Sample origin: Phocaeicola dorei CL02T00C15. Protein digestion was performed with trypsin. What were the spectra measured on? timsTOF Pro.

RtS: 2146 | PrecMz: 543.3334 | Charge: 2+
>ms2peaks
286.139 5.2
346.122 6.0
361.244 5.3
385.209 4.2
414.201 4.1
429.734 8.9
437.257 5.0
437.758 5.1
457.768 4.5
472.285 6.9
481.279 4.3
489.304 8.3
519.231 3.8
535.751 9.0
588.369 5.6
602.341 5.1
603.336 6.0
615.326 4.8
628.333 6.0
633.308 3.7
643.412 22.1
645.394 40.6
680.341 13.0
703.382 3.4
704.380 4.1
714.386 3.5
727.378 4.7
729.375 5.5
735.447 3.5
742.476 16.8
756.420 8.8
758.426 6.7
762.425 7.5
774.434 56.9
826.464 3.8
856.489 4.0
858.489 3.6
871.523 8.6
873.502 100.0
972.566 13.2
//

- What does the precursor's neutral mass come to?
  From (m/z − 1.00728) × 2 we get 1084.652 Da.

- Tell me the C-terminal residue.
  Lysine, written K.

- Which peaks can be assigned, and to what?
  361.244,y_3
489.304,y_4
588.369,y_5
645.394,y_6
774.434,y_7
873.502,y_8
437.257,y_8++
972.566,y_9
826.464,b_8
756.420,y_7-H2O
286.139,internal-VEG
385.209,internal-VVEG
437.758,y_8++ isotope

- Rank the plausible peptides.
  #1 IVVEGVQTLK, 99%
Probably mixed in: TDEVGNVLIK [z=2] - b_3 346.122, y_6 643.412, y_7 742.476, y_8 871.523